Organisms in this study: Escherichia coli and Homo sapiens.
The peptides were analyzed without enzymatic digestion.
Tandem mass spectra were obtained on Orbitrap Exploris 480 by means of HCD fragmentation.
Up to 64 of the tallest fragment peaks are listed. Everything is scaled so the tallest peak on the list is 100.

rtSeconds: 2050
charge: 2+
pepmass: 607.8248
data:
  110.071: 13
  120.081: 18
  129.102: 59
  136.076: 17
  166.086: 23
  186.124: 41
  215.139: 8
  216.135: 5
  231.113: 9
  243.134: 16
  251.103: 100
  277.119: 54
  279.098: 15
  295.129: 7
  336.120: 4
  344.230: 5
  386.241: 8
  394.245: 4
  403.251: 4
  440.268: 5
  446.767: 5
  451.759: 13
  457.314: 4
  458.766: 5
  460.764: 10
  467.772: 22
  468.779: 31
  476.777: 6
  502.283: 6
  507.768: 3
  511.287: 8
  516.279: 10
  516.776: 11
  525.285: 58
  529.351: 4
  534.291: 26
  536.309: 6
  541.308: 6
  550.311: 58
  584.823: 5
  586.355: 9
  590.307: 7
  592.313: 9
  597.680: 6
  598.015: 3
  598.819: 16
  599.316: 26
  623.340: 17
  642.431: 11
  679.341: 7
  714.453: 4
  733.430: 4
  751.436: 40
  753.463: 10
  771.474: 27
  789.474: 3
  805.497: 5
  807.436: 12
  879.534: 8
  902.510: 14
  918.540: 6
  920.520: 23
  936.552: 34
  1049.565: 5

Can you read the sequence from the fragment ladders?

The precursor has m/z 607.8248 and charge 2+, which gives a neutral mass of 1213.635 Da.

y series (read from the C-terminus; start 19.018, water plus a proton):
y1 166.086: +147.068 = F
y2 295.129: +129.043 = E
y4 536.309: +241.180 = a gap (could be K + L/I, in either order)
y5 623.340: +87.031 = S
y6 751.436: +128.096 = K
y7 879.534: +128.098 = K
y8 936.552: +57.018 = G
MH+ exceeds the last y ion by 278.09, corresponding to a gap (could be D + Y, or F + M, or M + M(+15.99), in either order)

b ladder as read from the N-terminus, with a proton (1.007) as the base:
b2 279.098: +278.091 = a gap (could be D + Y, or F + M, or M + M(+15.99), in either order)
b3 336.120: +57.022 = G
b5 592.313: +256.193 = a gap consistent with K + K
b6 679.341: +87.028 = S
b7 807.436: +128.095 = K
b8 920.520: +113.084 = L/I
b9 1049.565: +129.045 = E
End of the b ladder to MH+ - H2O: 147.07 = F

Combined: [278.091]GKKSKLEF. These steps give only the mass of each gap. Any L could be I.

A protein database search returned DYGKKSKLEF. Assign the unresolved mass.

- DY: calculated 278.090, observed 278.091
Total: 1213.634 Da calculated, 1213.635 Da from the precursor.

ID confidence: 0.99
Labelled peaks: 120.081 [Imm-F]; 136.076 [Imm-Y]; 166.086 [y1]; 186.124 [internal GK]; 215.139 [internal LE-CO]; 216.135 [internal KS]; 243.134 [internal LE]; 251.103 [a2]; 277.119 [y2-H2O]; 279.098 [b2]; 295.129 [y2]; 336.120 [b3]; 344.230 [internal KKS]; 440.268 [y7(2+)]; 451.759 [b8-H2O(2+)]; 457.314 [internal KSKL]; 460.764 [b8(2+)]; 468.779 [y8(2+)]; 516.279 [b9-H2O(2+)]; 516.776 [b9-NH3(2+)]; 525.285 [b9(2+)]; 536.309 [y4]; 541.308 [y9-H2O(2+)]; 550.311 [y9(2+)]; 592.313 [b5]; 598.819 [parent-H2O(2+)]; 599.316 [parent-NH3(2+)]; 623.340 [y5]; 679.341 [b6]; 733.430 [y6-H2O]; 751.436 [y6]; 807.436 [b7]; 879.534 [y7]; 902.510 [b8-H2O]; 918.540 [y8-H2O]; 920.520 [b8]; 936.552 [y8]; 1049.565 [b9]